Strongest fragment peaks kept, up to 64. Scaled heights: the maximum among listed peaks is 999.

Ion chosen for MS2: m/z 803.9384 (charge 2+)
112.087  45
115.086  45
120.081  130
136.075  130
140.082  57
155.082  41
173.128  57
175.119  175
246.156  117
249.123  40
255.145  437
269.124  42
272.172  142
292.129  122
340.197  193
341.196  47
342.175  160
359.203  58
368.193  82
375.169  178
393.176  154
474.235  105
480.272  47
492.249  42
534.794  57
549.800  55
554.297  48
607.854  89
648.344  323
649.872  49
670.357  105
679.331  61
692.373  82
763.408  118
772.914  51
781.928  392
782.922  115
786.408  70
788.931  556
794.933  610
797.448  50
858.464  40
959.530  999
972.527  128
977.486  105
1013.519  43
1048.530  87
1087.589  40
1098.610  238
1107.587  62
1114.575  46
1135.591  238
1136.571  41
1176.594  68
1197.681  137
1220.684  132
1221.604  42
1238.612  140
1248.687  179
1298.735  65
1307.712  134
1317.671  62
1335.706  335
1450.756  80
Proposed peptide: SGFTVRPVAGYLSPR
Confidence: 99%
Next best: -
Monoisotopic mass: 1605.8627 Da; Mass error: -0.3 ppm; Explained intensity: 62%; Backbone bonds with an ion: 11 of 14; Neutral mass: 1605.862 Da; Order not fixed by the main ion series: S1-F3, P7-V8
Fragment ions: y9 959.530, precursor-H2O++ 794.933, y2-NH3 255.145, b13 1335.706, b6 648.344, y10-NH3 1098.610, b11 1135.591, b4-H2O 375.169, y1 175.119, y3-NH3 342.175, b4 393.176, y2 272.172, y11-NH3 1197.681, a13 1307.712, imm(Y) 136.075, imm(F) 120.081, b10 972.527, b3 292.129, y7 763.408, b5-H2O 474.235, y11++ 607.854, y6 692.373, a11 1107.587, y3 359.203, y10-NH3++ 549.800, y9++ 480.272, y3-H2O 341.196, imm(R-NH3) 112.087, b5 492.249, int FT 249.123

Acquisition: The sample: run type: standard. Fragmentation | HCD. The peptides are synthetic standards.